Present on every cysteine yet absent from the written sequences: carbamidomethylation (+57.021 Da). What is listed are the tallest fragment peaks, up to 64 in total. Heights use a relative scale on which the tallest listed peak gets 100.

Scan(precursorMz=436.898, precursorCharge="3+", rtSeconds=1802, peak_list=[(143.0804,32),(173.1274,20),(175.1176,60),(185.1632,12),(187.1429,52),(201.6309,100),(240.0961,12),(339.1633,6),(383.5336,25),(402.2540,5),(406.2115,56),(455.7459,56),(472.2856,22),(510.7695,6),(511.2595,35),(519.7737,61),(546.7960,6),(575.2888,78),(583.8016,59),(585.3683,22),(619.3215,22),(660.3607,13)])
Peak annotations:
ion	m/z
y1 +R	175.1176
y3 +AR	402.2540
y3 2+	201.6309
y6 2+ +FFD	406.2115
y7 2+ +V	455.7459
y8 2+ +Q	519.7737
y9 2+ +Q	583.8016
y10 2+ +A	619.3215
b2 +AA	143.0804
y8-H2O 2+	510.7695
y8-NH3 2+	511.2595
y9-NH3 2+	575.2888
Sequences that fit:
  AAQQVFFDARR - 0.99
Chemical formula: C58H89N19O16
Intensity explained: 75%
Backbone bonds with an ion: 7 of 10
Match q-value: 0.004
Observed mass: 1307.672 Da

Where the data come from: The enzyme used for digestion was trypsin. MS/MS acquired on Q Exactive.